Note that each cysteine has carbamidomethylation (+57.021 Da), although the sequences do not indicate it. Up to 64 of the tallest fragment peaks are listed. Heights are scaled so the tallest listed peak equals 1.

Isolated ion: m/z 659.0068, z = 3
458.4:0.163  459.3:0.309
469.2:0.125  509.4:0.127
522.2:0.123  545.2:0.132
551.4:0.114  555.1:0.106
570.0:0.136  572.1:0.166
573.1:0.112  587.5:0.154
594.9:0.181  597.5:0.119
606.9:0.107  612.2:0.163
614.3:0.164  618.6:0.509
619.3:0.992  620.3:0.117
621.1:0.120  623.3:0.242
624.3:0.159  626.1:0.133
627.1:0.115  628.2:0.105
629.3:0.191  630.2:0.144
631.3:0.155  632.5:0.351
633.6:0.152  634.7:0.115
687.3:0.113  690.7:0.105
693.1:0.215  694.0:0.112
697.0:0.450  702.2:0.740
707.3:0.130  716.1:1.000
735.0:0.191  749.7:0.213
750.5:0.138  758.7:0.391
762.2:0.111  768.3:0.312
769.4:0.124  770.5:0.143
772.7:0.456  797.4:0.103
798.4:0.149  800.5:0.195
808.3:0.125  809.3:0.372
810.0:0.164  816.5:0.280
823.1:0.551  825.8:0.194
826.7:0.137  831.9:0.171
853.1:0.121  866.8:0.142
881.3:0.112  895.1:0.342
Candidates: unassigned

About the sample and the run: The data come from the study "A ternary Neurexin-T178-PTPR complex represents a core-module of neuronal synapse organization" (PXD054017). Organisms in this study: Mus musculus and Rattus norvegicus. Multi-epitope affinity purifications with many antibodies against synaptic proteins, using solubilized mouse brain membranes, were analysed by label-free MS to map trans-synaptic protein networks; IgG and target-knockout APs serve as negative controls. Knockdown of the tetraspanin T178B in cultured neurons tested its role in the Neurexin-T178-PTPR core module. The sample: material: brain membrane fraction; treatment: affinity purification with anti-TAFA2; method: Orbitrap Elite, CID top10. Cleavage enzyme: trypsin. Spectra were acquired by CID fragmentation. Expect fragment mass errors of up to 0.5 m/z.